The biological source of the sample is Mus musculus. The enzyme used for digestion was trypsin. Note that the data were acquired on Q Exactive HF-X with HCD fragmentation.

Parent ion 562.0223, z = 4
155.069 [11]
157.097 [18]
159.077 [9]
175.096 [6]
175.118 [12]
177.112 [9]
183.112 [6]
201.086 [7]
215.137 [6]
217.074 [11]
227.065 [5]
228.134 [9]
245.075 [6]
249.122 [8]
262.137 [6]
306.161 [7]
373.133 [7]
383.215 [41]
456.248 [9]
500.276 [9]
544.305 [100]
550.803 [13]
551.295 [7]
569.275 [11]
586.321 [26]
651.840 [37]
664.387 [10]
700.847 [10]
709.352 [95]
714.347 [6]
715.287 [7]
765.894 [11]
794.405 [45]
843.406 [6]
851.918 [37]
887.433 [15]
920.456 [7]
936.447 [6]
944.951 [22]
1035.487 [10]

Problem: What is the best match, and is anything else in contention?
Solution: VGAEDADGIDMAYRVLADHAR, confident, 99%

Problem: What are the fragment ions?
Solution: b_2 = 157.097 | y_1 = 175.118 | internal AE = 201.086 | internal ED-H2O = 227.065 | b_3 = 228.134 | internal ED = 245.075 | internal GAED = 373.133 | y_3 = 383.215 | y_9²⁺ = 550.803 | y_5 = 569.275 | y_10²⁺ = 586.321 | y_11²⁺ = 651.840 | y_12²⁺ = 709.352 | b_8 = 715.287 | y_13²⁺ = 765.894 | y_14²⁺ = 794.405 | y_15-NH3²⁺ = 843.406 | y_15²⁺ = 851.918 | y_16²⁺ = 887.433 | y_17²⁺ = 944.951

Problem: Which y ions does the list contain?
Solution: y1, y3, y5, y9, y10, y11, y12, y13, y14, y15, y16 and y17.

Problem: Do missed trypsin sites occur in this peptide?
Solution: No cut occurred after R14, so the count is 1.

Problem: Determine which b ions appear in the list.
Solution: b2, b3 and b8.